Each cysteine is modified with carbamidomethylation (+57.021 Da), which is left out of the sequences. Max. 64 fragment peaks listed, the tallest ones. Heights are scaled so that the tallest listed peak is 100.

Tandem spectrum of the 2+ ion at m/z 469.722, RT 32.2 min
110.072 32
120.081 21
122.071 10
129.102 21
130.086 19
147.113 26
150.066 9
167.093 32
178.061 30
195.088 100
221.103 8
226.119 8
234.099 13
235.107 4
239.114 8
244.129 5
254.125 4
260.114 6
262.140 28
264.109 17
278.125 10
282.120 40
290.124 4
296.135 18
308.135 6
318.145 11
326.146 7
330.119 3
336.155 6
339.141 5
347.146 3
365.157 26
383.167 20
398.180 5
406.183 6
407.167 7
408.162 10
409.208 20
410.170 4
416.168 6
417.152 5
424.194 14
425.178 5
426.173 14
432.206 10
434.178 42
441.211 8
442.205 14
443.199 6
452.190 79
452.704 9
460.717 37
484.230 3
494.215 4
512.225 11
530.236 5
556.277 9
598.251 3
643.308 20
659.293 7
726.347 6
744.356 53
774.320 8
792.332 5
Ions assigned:
147.113: y1
262.140: y2
409.208: y3
556.277: y4
643.308: y5
744.356: y6
441.211: y7++
195.088: b2
296.135: b3
383.167: b4
530.236: b5
792.332: b7
129.102: y1-H2O
130.086: y1-NH3
244.129: y2-H2O
726.347: y6-H2O
432.206: y7-H2O++
278.125: b3-H2O
365.157: b4-H2O
512.225: b5-H2O
659.293: b6-H2O
774.320: b7-H2O
167.093: a2
460.717: precursor-H2O++
221.103: HT-H2O internal
235.107: SF internal
239.114: HT internal
308.135: HTS-H2O internal
318.145: TSF-H2O internal
326.146: HTS internal
336.155: TSF internal
410.170: FFD internal
110.072: immonium H
120.081: immonium F
Shortlist:
1. GHTSFFDK: 99%
Mods: none | Calculated mass: 937.4294 Da | Share of listed intensity explained: 61% | Protein's organism: Homo sapiens | Observed mass: 937.429 Da

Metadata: The sample analysed here came from Homo sapiens. Fragmentation: HCD.